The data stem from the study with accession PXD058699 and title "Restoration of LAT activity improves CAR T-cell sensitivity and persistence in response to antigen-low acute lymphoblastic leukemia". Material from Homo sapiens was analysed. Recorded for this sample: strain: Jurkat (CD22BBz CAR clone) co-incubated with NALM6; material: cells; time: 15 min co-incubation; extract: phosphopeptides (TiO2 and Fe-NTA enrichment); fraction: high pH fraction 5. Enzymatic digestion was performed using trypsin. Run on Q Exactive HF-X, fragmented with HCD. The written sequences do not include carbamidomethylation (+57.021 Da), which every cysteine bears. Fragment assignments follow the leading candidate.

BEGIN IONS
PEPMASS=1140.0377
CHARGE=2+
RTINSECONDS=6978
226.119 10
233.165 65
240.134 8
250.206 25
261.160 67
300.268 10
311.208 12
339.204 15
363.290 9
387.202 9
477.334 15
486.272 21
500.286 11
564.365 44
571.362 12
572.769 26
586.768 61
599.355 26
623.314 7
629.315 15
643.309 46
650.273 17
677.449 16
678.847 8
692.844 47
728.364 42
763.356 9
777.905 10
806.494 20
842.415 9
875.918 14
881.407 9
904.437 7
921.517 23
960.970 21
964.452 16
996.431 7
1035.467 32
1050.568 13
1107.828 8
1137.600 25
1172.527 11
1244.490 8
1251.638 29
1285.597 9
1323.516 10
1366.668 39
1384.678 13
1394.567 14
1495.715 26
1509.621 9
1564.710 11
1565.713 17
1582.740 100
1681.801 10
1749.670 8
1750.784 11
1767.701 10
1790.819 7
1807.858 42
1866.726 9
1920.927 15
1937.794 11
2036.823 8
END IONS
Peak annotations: 250.21 [y2 +VK(+4)], 363.29 [y3 +L], 477.33 [y4 +N], 564.37 [y5 +S], 677.45 [y6 +I], 806.49 [y7 +E], 921.52 [y8 +D], 1050.57 [y9 +E], 1137.60 [y10 +S], 1251.64 [y11 +N], 1366.67 [y12 +D], 1495.72 [y13 +E], 1582.74 [y14 +S], 1681.80 [y15 +V], 261.16 [b2 +FI], 1564.71 [y14-H2O], 1565.71 [y14-NH3], 875.92 [y16-H3PO4++], 1807.86 [y17-H3PO4], 904.44 [y17-H3PO4++], 1920.93 [y18-H3PO4], 960.97 [y18-H3PO4++], 500.29 [b5-H3PO4], 599.36 [b6-H3PO4], 233.17 [a2]
Proposed sequence: FIIGS(ph)VSEDNSEDEISNLVK(+4)
P(correct): 99%
PTMs: phosphorylation on S5 and a SILAC label on K20; Formula: C94H148[2H]4N23O40P; Theoretical neutral mass: 2278.0556 Da; Matched intensity: 53%; Species: Homo sapiens; Order not fixed by the main ion series: F1-I2, I3-S5, V19-K20